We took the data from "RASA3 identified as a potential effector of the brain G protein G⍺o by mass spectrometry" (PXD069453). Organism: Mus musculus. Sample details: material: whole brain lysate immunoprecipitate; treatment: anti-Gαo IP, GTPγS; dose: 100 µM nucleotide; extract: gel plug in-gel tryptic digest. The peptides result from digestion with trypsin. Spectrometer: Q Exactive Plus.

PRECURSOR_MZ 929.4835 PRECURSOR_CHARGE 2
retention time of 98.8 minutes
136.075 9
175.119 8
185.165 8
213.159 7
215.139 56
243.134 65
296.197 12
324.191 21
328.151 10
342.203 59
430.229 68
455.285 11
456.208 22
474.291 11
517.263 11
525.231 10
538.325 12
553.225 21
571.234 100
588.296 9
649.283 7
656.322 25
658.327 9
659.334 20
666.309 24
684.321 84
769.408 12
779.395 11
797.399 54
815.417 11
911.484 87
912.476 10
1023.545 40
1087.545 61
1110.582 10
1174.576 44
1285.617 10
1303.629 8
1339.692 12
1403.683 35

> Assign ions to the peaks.
430.23 = y4, 517.26 = y5, 588.30 = y6, 659.33 = y7, 1087.55 = y11, 1174.58 = y12, 1403.68 = y14, 243.13 = b2, 342.20 = b3, 455.29 = b4, 1023.55 = y11-64, 1110.58 = y12-64, 1285.62 = y13-17, 1339.69 = y14-64, 324.19 = b3-18, 538.33 = b5-18, 215.14 = a2, 185.17 = internal IV-28, 213.16 = internal IV

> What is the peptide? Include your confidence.
EIVLTQSPALM(+15.99)AASPGEK (prob. 99%)

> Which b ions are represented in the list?
b2, b3 and b4.